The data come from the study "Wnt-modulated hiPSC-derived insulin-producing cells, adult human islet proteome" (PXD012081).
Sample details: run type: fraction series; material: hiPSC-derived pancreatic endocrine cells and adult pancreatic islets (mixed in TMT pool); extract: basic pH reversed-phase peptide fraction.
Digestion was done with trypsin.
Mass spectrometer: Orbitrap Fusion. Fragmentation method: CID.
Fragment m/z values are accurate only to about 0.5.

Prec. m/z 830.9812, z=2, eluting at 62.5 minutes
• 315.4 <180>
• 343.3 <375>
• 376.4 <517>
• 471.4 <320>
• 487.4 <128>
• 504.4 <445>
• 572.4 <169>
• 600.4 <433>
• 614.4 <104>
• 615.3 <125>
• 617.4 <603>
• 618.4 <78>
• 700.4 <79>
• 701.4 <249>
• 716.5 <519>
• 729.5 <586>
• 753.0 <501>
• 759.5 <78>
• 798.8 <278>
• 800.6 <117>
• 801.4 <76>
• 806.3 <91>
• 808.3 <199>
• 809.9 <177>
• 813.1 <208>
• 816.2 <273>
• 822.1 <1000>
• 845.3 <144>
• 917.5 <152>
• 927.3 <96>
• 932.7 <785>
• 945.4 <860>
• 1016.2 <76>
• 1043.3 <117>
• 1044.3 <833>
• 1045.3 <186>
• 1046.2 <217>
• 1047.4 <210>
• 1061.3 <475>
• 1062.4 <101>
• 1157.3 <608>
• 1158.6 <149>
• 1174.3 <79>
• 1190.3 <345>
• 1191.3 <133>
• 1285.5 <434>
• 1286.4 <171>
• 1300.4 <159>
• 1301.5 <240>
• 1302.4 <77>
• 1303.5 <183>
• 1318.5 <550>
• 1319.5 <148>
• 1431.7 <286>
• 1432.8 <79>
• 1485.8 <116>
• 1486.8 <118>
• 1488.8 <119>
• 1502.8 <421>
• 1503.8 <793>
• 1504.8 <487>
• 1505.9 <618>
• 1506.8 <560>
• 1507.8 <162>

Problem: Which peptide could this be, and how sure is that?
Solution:
* (tmt)-LQEESEVLQK(tmt), 0.99

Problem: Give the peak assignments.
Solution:
315.4 → a1+
343.3 → b1+
376.4 → y1+
471.4 → b2+
487.4 → y2-NH3+
504.4 → y2+
572.4 → a3+
600.4 → b3+
617.4 → y3+
618.4 → y3+ isotope
701.4 → a4+
716.5 → y4+
729.5 → b4+
816.2 → b5+
822.1 → precursor-H2O++
845.3 → y5+
917.5 → a6+
932.7 → y6+
945.4 → b6+
1044.3 → b7+
1045.3 → b7+ isotope
1061.3 → y7+
1062.4 → y7+ isotope
1190.3 → y8+
1191.3 → y8+ isotope
1285.5 → b9+
1286.4 → b9+ isotope
1318.5 → y9+
1319.5 → y9+ isotope